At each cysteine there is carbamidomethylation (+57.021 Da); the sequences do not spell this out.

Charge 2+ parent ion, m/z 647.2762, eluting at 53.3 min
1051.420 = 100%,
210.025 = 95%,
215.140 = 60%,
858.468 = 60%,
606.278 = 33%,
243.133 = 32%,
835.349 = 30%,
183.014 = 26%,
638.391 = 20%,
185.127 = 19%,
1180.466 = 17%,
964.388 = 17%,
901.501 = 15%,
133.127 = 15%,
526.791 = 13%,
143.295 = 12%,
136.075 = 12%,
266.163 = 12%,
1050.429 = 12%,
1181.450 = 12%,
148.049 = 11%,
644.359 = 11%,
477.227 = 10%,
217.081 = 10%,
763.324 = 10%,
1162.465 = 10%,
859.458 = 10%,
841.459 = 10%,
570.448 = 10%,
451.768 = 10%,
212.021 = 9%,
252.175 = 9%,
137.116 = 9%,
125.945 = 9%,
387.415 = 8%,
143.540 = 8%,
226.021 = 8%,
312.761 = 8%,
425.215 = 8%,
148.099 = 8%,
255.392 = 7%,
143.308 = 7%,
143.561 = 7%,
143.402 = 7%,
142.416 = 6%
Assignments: 136.08 -> imm(Y); 185.13 -> y1; 215.14 -> a2; 217.08 -> internal-ES; 243.13 -> b2; 477.23 -> y3; 606.28 -> y4; 835.35 -> y6; 964.39 -> y7; 1051.42 -> y8; 1162.47 -> y9-H2O; 1180.47 -> y9
Rank 1: LESENDEYER[Label:13C(6)15N(4)]
Probability: 99%
Mods: a heavy SILAC label on R10
Mass error: -1.4 ppm
Share of listed intensity explained: 42%
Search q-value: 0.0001
From protein: Pre-mRNA-processing factor 6 (PRPF6, O94906)

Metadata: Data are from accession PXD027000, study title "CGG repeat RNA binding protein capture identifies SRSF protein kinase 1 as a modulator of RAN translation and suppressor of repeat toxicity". Source organism: Homo sapiens. Sample conditions: strain: HEK293T; material: cells; extract: FLAG pull-down of PP7-tagged RNA. Digestion enzyme: trypsin. The fragmentation method was HCD, and the measurements were made on Orbitrap Fusion.